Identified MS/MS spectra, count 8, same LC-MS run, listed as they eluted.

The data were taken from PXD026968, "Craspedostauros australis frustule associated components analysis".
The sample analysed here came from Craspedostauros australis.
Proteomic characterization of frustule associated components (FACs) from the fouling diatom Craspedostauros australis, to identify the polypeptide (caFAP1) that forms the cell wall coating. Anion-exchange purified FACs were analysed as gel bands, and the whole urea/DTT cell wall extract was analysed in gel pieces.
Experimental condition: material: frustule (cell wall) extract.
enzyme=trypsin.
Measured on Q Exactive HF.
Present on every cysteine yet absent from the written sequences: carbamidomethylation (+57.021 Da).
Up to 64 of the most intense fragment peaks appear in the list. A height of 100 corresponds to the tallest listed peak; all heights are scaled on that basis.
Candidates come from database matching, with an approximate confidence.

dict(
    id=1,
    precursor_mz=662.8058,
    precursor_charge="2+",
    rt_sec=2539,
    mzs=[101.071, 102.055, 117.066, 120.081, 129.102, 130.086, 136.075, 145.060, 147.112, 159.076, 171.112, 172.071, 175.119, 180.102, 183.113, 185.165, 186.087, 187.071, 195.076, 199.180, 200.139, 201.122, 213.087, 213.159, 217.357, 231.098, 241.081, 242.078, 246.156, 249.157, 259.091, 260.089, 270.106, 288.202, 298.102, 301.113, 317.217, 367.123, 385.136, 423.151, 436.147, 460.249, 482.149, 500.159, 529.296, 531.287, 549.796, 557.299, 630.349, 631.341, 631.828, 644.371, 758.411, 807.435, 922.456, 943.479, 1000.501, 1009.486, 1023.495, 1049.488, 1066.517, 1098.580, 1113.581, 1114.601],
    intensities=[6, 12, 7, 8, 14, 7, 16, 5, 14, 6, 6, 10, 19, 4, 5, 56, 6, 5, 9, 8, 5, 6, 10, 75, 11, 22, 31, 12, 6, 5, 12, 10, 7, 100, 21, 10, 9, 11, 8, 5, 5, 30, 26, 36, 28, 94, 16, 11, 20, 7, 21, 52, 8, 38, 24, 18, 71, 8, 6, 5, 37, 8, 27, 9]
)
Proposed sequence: EEGSDYIAGDLR (confidence 99%)
Peak labels: 175.119 [y(1)], 288.202 [y(2)], 460.249 [y(4)], 531.287 [y(5)], 644.371 [y(6)], 807.435 [y(7)], 922.456 [y(8)], 1009.486 [y(9)], 1066.517 [y(10)], 259.091 [b(2)], 1049.488 [y(10)-17], 241.081 [b(2)-18], 298.102 [b(3)-18], 385.136 [b(4)-18], 500.159 [b(5)-18], 102.055 [a(1)], 231.098 [a(2)], 117.066 [int(GS-28)], 145.060 [int(GS)], 159.076 [int(EG-28)], 187.071 [int(EG)], 242.078 [int(GSD-18)], 260.089 [int(GSD)], 423.151 [int(GSDY)], 136.075 [Imm-Y]

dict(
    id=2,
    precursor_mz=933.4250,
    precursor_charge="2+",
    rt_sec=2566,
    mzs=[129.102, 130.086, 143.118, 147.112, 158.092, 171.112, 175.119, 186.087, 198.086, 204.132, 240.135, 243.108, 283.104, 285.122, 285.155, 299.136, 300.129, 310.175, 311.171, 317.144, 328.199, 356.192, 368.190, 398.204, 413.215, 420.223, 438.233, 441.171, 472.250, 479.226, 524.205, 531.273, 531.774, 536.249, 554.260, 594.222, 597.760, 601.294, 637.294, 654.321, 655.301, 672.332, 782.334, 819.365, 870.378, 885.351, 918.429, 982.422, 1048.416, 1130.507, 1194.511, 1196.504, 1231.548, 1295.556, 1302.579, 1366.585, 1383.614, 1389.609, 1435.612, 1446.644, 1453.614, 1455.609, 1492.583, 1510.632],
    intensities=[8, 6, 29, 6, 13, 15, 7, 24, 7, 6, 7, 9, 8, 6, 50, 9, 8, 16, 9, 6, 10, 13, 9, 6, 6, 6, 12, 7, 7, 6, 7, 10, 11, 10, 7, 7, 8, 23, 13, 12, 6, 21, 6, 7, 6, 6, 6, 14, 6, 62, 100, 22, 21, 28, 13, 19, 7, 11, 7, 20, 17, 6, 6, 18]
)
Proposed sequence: GINAGSATPDYM(+15.99)AYQYK (confidence 99%)
Peak labels: 147.112 [y(1)], 310.175 [y(2)], 438.233 [y(3)], 601.294 [y(4)], 819.365 [y(6)], 982.422 [y(7)], 597.760 [y(9)^2+], 1295.556 [y(10)], 1366.585 [y(11)], 1453.614 [y(12)], 1510.632 [y(13)], 171.112 [b(2)], 285.155 [b(3)], 356.192 [b(4)], 413.215 [b(5)], 672.332 [b(8)], 1194.511 [b(12)], 129.102 [y(1)-18], 130.086 [y(1)-17], 420.223 [y(3)-18], 918.429 [y(7)-64], 1130.507 [y(9)-64], 1435.612 [y(12)-18], 1446.644 [y(13)-64], 782.334 [y(14)-18^2+], 554.260 [b(7)-17], 654.321 [b(8)-18], 655.301 [b(8)-17], 143.118 [a(2)], 328.199 [a(4)], 158.092 [int(NA-28)], 186.087 [int(NA)], 243.108 [int(NAG)], 317.144 [int(GSAT)], 594.222 [int(PDYM(+15.99)A)]

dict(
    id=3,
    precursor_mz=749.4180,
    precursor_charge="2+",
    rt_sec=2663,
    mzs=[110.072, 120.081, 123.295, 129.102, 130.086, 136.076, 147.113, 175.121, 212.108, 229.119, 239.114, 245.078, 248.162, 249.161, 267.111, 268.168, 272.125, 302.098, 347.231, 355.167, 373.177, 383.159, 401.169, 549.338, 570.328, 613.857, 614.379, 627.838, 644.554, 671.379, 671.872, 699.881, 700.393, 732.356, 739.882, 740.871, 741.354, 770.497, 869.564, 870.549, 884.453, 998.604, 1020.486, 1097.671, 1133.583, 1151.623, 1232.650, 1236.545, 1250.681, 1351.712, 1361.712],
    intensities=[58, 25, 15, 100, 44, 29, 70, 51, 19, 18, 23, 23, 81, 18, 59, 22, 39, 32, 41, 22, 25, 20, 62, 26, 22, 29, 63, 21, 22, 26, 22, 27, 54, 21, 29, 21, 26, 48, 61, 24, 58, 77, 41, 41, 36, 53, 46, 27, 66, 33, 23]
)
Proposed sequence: VGDEVEVRPGIVTK (confidence 99%)
Peak labels: 147.113 [y(1)], 248.162 [y(2)], 347.231 [y(3)], 614.379 [y(6)], 770.497 [y(7)], 869.564 [y(8)], 998.604 [y(9)], 1097.671 [y(10)], 549.338 [y(10)^2+], 613.857 [y(11)^2+], 671.379 [y(12)^2+], 699.881 [y(13)^2+], 272.125 [b(3)], 401.169 [b(4)], 884.453 [b(8)], 1151.623 [b(11)], 1250.681 [b(12)], 1351.712 [b(13)], 130.086 [y(1)-17], 383.159 [b(4)-18], 1133.583 [b(11)-18], 1232.650 [b(12)-18], 129.102 [a(2)], 229.119 [int(EV)], 245.078 [int(DE)], 268.168 [int(PGI)], 302.098 [int(GDE)]

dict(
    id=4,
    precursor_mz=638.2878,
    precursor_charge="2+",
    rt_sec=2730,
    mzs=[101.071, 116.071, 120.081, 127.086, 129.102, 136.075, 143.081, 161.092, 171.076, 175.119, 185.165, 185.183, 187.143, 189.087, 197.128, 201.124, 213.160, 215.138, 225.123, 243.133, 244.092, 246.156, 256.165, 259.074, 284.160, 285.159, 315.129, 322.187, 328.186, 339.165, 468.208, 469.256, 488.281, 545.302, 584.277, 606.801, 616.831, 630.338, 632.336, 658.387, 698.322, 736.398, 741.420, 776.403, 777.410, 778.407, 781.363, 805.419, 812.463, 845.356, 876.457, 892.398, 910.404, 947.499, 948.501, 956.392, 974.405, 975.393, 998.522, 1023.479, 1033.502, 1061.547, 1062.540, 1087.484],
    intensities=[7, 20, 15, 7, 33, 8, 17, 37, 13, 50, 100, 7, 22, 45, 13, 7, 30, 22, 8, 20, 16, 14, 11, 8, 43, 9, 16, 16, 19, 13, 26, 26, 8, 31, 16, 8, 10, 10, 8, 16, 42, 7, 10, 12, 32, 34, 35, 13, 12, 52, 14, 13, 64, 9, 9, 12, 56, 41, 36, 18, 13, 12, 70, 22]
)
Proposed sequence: STIEM(+15.99)NDFFR (confidence 99%)
Peak labels: 175.119 [y(1)], 322.187 [y(2)], 469.256 [y(3)], 584.277 [y(4)], 698.322 [y(5)], 845.356 [y(6)], 974.405 [y(7)], 1087.484 [y(8)], 189.087 [b(2)], 781.363 [y(6)-64], 910.404 [y(7)-64], 956.392 [y(7)-18], 171.076 [b(2)-18], 284.160 [b(3)-18], 161.092 [a(2)], 120.081 [Imm-F]

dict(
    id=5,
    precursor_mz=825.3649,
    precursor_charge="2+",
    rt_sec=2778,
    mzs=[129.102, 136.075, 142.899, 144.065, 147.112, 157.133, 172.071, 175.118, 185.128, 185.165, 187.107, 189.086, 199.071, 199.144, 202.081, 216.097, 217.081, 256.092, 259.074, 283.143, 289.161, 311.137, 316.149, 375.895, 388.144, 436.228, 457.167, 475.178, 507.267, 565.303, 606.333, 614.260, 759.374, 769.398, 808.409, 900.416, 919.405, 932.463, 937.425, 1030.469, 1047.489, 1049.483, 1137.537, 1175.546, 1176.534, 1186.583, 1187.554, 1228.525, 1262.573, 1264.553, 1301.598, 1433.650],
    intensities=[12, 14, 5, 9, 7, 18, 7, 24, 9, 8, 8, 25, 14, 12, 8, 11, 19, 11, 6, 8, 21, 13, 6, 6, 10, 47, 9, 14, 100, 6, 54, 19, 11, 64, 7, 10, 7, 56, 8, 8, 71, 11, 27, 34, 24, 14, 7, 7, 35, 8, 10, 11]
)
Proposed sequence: DTGNSQDYYVAFNR (confidence 99%)
Peak labels: 175.118 [y(1)], 289.161 [y(2)], 436.228 [y(3)], 507.267 [y(4)], 606.333 [y(5)], 769.398 [y(6)], 932.463 [y(7)], 1047.489 [y(8)], 1175.546 [y(9)], 1262.573 [y(10)], 1433.650 [y(12)], 217.081 [b(2)], 388.144 [b(4)], 475.178 [b(5)], 1030.469 [y(8)-17], 199.071 [b(2)-18], 256.092 [b(3)-18], 457.167 [b(5)-18], 189.086 [a(2)], 172.071 [int(GN)], 202.081 [int(NS)], 216.097 [int(SQ)], 136.075 [Imm-Y]

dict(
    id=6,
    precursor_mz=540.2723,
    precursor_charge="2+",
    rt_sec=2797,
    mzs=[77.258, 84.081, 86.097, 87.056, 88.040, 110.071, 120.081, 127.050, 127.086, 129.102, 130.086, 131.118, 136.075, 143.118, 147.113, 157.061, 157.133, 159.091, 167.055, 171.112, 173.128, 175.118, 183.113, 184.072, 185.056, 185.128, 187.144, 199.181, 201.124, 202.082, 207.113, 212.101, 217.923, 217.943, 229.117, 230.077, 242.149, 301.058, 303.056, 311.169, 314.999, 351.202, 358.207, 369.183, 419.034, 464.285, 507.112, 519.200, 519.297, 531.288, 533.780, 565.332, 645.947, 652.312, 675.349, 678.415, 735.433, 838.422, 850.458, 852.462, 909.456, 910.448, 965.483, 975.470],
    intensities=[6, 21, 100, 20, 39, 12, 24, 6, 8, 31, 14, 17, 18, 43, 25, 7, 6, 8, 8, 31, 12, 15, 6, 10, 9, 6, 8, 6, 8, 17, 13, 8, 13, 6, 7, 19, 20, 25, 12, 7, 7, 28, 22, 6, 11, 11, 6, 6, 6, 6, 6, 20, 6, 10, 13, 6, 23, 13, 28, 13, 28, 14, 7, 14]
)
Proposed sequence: NDDGLTIGFK (confidence 99%)
Peak labels: 147.113 [y(1)], 351.202 [y(3)], 464.285 [y(4)], 565.332 [y(5)], 678.415 [y(6)], 735.433 [y(7)], 850.458 [y(8)], 965.483 [y(9)], 230.077 [b(2)], 129.102 [y(1)-18], 130.086 [y(1)-17], 87.056 [a(1)], 202.082 [a(2)], 84.081 [Imm-K-17], 86.097 [Imm-L/I], 88.040 [Imm-D], 120.081 [Imm-F]

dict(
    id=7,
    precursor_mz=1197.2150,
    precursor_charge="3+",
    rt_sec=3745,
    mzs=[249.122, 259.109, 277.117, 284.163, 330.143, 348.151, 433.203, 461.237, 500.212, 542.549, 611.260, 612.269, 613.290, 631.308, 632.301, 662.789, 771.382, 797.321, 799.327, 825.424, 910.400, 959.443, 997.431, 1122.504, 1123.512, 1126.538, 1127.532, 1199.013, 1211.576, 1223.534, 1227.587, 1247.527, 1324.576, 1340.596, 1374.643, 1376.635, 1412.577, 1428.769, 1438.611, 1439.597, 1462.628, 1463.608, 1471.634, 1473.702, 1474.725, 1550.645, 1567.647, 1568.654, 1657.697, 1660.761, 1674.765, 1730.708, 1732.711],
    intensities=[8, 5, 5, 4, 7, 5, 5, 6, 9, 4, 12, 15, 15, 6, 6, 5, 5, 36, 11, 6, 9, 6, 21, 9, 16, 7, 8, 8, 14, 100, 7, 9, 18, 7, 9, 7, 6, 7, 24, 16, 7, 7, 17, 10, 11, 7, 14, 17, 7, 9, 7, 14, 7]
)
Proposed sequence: EFASTLPGSHVTFVSNNAYENTPESLGECFER (confidence 90%)
Peak labels: 611.260 [y(4)], 797.321 [y(6)], 910.400 [y(7)], 997.431 [y(8)], 1223.534 [y(10)], 612.269 [y(10)^2+], 1324.576 [y(11)], 662.789 [y(11)^2+], 1438.611 [y(12)], 1567.647 [y(13)], 1730.708 [y(14)], 277.117 [b(2)], 348.151 [b(3)], 1126.538 [b(11)], 1227.587 [b(12)], 1374.643 [b(13)], 1473.702 [b(14)], 1674.765 [b(16)], 1340.596 [b(25)^2+], 1550.645 [y(13)-17], 1462.628 [y(26)-17^2+], 259.109 [b(2)-18], 330.143 [b(3)-18], 631.308 [b(6)-18], 249.122 [a(2)], 1127.532 [b(11) isotope], 1568.654 [y(13) isotope]

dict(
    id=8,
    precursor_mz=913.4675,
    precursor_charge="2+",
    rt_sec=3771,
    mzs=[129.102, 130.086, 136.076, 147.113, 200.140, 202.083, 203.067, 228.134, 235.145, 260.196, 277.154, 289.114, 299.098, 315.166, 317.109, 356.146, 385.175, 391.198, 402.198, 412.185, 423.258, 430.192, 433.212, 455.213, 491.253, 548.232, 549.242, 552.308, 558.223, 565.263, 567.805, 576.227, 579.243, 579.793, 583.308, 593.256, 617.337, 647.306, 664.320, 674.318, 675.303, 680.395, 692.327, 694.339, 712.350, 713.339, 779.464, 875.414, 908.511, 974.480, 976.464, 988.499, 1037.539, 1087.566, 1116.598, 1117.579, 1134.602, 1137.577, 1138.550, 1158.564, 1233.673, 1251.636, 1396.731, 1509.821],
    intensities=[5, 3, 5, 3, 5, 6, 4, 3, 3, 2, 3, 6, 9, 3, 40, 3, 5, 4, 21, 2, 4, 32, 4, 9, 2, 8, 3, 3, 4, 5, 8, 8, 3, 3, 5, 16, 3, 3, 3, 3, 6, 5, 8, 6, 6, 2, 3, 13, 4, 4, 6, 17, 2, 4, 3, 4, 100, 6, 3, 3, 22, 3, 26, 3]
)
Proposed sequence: DSNIYVPEEVKEYLK (confidence 99%)
Peak labels: 147.113 [y(1)], 260.196 [y(2)], 423.258 [y(3)], 552.308 [y(4)], 680.395 [y(5)], 779.464 [y(6)], 908.511 [y(7)], 1037.539 [y(8)], 1134.602 [y(9)], 567.805 [y(9)^2+], 1233.673 [y(10)], 617.337 [y(10)^2+], 1396.731 [y(11)], 1509.821 [y(12)], 203.067 [b(2)], 317.109 [b(3)], 430.192 [b(4)], 593.256 [b(5)], 692.327 [b(6)], 129.102 [y(1)-18], 130.086 [y(1)-17], 1116.598 [y(9)-18], 1117.579 [y(9)-17], 299.098 [b(3)-18], 412.185 [b(4)-18], 576.227 [b(5)-17], 674.318 [b(6)-18], 675.303 [b(6)-17], 289.114 [a(3)], 402.198 [a(4)], 565.263 [a(5)], 200.140 [int(NI-28)], 202.083 [int(SN)], 228.134 [int(NI)], 277.154 [int(IY)], 315.166 [int(SNI)], 356.146 [int(PEE)], 391.198 [int(NIY)], 455.213 [int(VPEE)], 583.308 [int(PEEVK)], 712.350 [int(PEEVKE)], 136.076 [Imm-Y]